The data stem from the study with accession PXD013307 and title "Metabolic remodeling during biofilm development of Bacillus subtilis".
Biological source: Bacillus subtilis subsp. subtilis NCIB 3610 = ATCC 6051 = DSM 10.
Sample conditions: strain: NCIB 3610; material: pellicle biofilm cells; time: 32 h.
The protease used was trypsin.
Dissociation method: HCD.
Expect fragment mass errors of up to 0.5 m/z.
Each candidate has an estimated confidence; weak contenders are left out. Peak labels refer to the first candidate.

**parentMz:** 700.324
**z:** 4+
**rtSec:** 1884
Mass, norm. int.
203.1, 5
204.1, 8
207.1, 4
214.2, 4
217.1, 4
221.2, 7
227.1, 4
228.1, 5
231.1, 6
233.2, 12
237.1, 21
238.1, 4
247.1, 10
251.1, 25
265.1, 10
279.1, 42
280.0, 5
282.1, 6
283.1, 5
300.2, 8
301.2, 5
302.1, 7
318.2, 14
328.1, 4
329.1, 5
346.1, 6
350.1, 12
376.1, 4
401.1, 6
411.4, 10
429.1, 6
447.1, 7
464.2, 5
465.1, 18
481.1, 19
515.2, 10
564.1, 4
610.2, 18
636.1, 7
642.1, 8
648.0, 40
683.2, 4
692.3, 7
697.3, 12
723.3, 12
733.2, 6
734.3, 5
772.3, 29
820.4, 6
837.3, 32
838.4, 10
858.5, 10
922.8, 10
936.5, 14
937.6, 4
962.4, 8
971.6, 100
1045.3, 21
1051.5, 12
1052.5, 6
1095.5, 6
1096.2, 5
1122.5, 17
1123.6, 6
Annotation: 772.3: y(12)^2+, 515.2: y(12)^3+, 922.8: y(15)^2+, 648.0: y(16)^3+, 265.1: b(2), 610.2: b(5), 247.1: b(2)-H2O, 376.1: b(3)-H2O, 237.1: a(2), 481.1: a(4)
Putative IDs: {"YTEDTTFPEGDLRNEQEHFKGER": "90%"}
Calculated monoisotopic mass: 2797.2580 Da
Share of listed intensity explained: 23%
Bond coverage: 5 of 22
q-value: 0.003
Source protein: Aldo-keto reductase IolS (iolS, P46336)
Residues: 215-237
Observed mass: 2797.267 Da
Order not fixed by the main ion series: Y1-T2, E3-T5, T6-F7, E9-D11, L12-R23